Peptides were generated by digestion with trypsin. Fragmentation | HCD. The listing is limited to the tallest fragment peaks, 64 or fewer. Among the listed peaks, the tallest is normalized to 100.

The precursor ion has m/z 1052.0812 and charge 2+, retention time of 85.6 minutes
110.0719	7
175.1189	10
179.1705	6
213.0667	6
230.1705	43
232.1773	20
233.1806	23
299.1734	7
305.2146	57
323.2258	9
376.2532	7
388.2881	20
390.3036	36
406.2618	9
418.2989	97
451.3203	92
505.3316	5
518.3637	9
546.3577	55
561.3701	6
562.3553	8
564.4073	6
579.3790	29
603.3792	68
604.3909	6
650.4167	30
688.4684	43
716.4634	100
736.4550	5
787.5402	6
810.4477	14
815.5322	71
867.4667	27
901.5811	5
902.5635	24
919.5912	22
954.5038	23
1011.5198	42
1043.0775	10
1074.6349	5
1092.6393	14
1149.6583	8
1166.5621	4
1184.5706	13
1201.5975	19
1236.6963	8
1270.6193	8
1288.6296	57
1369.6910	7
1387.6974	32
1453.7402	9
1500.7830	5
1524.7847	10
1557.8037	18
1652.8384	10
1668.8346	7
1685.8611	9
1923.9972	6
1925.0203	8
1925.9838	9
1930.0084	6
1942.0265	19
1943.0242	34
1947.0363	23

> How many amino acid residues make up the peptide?
It contains 14 residues.

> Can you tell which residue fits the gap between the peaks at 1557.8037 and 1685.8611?
That is a gap of 128.0574, so it matches glutamine (Q) (residue mass 128.0586).

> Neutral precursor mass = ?
Neutral mass = 2 × (m/z − 1.00728) = 2102.148 Da.

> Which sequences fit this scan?
  [+304.2071]-LQGIVSW[+3.9949]GSGC[+57.0215]AQK[+304.2071], 0.90

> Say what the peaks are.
[(451.3203, "y(1)"), (579.3790, "y(2)"), (650.4167, "y(3)"), (810.4477, "y(4)"), (867.4667, "y(5)"), (954.5038, "y(6)"), (1011.5198, "y(7)"), (1201.5975, "y(8)"), (1288.6296, "y(9)"), (1387.6974, "y(10)"), (1500.7830, "y(11)"), (1557.8037, "y(12)"), (1685.8611, "y(13)"), (418.2989, "b(1)"), (546.3577, "b(2)"), (603.3792, "b(3)"), (716.4634, "b(4)"), (815.5322, "b(5)"), (902.5635, "b(6)"), (1092.6393, "b(7)"), (1149.6583, "b(8)"), (1236.6963, "b(9)"), (1453.7402, "b(11)"), (1524.7847, "b(12)"), (1652.8384, "b(13)"), (561.3701, "y(2)-H2O"), (562.3553, "y(2)-NH3"), (1184.5706, "y(8)-NH3"), (1270.6193, "y(9)-H2O"), (1369.6910, "y(10)-H2O"), (1668.8346, "y(13)-NH3"), (1074.6349, "b(7)-H2O"), (390.3036, "a(1)"), (518.3637, "a(2)"), (688.4684, "a(4)"), (787.5402, "a(5)"), (1043.0775, "parent-H2O++"), (299.1734, "int(QGI)"), (305.2146, "tag ion")]

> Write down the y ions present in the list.
y1, y2, y3, y4, y5, y6, y7, y8, y9, y10, y11, y12 and y13.

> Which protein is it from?
Serine protease 1 (PRSS1, P00760, Bos taurus), residues 210 to 223.

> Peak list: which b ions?
b1, b2, b3, b4, b5, b6, b7, b8, b9, b11, b12 and b13.